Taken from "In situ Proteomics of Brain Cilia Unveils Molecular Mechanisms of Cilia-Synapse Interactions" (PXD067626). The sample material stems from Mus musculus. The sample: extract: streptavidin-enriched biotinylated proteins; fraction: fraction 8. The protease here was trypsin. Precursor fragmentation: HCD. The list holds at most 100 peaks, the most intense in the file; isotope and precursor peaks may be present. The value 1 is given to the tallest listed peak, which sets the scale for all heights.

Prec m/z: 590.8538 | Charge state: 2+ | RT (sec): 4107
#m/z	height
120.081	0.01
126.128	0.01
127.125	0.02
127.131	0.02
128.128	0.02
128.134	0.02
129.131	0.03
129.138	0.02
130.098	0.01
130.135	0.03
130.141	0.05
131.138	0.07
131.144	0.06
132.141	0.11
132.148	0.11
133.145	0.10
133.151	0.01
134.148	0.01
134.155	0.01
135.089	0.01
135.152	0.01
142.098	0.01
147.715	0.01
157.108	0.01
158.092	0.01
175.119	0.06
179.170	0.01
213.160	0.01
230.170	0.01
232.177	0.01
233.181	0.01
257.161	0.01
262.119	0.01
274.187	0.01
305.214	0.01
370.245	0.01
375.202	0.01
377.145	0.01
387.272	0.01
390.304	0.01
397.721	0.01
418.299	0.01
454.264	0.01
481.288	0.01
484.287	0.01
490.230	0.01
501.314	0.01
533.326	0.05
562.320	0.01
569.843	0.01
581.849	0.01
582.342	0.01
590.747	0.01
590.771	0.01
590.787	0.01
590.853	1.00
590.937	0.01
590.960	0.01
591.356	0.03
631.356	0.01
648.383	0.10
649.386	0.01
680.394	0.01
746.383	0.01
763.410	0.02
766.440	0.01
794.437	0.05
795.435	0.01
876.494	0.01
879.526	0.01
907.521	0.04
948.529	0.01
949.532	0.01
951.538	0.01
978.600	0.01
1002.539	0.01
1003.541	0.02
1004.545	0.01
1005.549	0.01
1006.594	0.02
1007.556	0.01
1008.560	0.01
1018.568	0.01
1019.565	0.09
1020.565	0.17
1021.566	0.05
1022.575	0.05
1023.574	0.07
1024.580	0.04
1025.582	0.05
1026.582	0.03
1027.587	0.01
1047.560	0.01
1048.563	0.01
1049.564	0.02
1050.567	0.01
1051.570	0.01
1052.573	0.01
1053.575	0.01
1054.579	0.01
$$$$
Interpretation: [+304.2071]-LDFNLVR 99%
Mods: a TMTpro tag on the N-terminus | Mass error: -0.5 ppm | Bond coverage: 6 of 6 | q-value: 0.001 | Protein match: Bifunctional purine biosynthesis protein ATIC (Atic, Q9CWJ9) | Position in protein: 91-97 | Organism: Mus musculus | Precursor neutral mass: 1179.693 Da | Order taken from the database: none
Fragment matches: 120.08: immonium F, 126.13: reporter, 127.13: reporter, 127.13: reporter, 128.13: reporter, 128.13: reporter, 129.13: reporter, 129.14: reporter, 130.14: reporter, 130.14: reporter, 131.14: reporter, 131.14: reporter, 132.14: reporter, 132.15: reporter, 133.15: reporter, 133.15: reporter, 134.15: reporter, 134.16: reporter, 135.15: reporter, 157.11: y1-H2O+, 158.09: y1-NH3+, 175.12: y1+, 213.16: internal LV, 257.16: y2-NH3+, 262.12: internal FN, 274.19: y2+, 305.21: intact tag, 370.25: y3-NH3+, 375.20: internal FNL, 377.15: internal DFN, 387.27: y3+, 390.30: a1+, 418.30: b1+, 484.29: y4-NH3+, 490.23: internal DFNL, 501.31: y4+, 533.33: b2+, 581.85: precursor-H2O++, 582.34: precursor-NH3++, 590.85: precursor++, 591.36: precursor++ 13C, 631.36: y5-NH3+, 648.38: y5+, 649.39: y5+ 13C, 680.39: b3+, 746.38: y6-NH3+, 763.41: y6+, 766.44: a4+, 794.44: b4+, 795.44: b4+ 13C, 879.53: a5+, 907.52: b5+, 978.60: a6+, 1006.59: b6+